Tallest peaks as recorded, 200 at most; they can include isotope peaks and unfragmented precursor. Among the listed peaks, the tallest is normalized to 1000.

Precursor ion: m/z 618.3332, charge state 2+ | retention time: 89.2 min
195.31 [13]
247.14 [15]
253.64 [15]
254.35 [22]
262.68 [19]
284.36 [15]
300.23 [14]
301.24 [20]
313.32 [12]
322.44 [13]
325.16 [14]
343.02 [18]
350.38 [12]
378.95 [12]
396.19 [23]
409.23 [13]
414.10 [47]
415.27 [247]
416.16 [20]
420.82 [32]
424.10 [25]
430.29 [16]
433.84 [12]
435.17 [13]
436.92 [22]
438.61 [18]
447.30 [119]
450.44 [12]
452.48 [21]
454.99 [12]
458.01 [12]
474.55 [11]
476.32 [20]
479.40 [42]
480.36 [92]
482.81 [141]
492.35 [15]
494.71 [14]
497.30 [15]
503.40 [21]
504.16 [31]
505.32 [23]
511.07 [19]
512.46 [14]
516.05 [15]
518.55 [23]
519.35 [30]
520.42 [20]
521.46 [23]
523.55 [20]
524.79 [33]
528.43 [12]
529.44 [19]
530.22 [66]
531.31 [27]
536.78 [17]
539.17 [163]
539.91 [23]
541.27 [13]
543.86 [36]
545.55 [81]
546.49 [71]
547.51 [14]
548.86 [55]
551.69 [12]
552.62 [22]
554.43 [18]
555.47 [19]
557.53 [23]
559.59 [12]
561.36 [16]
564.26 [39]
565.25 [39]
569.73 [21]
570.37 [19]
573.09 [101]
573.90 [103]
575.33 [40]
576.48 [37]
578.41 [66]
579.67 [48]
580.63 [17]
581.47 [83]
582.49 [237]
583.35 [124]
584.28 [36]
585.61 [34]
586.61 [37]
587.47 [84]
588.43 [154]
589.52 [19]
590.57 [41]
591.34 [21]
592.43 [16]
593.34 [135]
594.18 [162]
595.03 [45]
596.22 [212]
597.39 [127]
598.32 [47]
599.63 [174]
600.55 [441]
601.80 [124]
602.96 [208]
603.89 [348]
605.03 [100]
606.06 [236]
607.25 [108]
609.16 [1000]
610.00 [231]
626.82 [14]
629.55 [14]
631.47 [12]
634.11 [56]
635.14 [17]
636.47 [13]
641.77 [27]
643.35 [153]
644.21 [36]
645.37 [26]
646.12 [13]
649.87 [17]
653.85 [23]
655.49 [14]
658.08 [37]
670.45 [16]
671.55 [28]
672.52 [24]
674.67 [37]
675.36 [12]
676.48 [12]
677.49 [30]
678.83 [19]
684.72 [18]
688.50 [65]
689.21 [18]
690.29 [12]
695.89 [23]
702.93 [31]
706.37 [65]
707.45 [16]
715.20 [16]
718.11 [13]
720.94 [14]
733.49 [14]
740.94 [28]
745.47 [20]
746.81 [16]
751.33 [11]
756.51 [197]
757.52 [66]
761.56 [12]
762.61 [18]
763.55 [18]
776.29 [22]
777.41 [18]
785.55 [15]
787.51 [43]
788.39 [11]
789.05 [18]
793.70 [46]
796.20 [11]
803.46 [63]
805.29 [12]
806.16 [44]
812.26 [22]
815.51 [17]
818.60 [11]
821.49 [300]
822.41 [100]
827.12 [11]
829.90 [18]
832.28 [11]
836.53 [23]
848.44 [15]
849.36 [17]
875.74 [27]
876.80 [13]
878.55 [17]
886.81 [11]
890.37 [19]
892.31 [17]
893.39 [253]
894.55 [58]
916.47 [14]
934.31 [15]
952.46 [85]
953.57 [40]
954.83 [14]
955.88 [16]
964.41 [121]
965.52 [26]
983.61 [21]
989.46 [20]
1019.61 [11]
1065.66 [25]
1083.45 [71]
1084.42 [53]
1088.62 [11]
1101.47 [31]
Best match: ASLAHLLDMMK(+6.02) (confidence 99%)
Molecular formula: C47[13C]6H92N14O15S2 | Monoisotopic mass: 1234.6509 Da | Share of listed intensity explained: 34% | Bonds covered: 7 of 10 | Protein match: Inositol 1,4,5-trisphosphate-gated calcium channel ITPR3 (Itpr3, P70227) | Protein's organism: Mus musculus
Ions assigned:
m/z 609.16: precursor-H2O 2+
m/z 821.49: b8
m/z 893.39: y7
m/z 415.27: y3
m/z 756.51: y6
m/z 643.35: y5
m/z 482.81: y8 2+
m/z 593.34: b6
m/z 964.41: y8
m/z 447.30: y7 2+
m/z 822.41: b8 13C
m/z 480.36: b5
m/z 952.46: b9
m/z 530.22: y4
m/z 757.52: y6 13C
m/z 688.50: b7-H2O
m/z 706.37: b7
m/z 803.46: b8-H2O
m/z 894.55: y7 13C
m/z 575.33: b6-H2O
m/z 953.57: b9 13C
m/z 644.21: y5 13C
m/z 531.31: y4 13C
m/z 965.52: y8 13C
m/z 416.16: y3 13C
m/z 707.45: b7 13C

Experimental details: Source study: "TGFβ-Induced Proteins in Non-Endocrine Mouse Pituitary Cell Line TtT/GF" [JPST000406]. Organism: Mus musculus. Recorded for this sample: strain: TtT/GF; material: cultured cells; silac mix: vehicle (light) and TGFβ (heavy); fraction: fraction 15. Digestion enzyme: trypsin. These spectra were measured on LTQ Orbitrap. The fragment scans are low resolution (about ±0.5 m/z).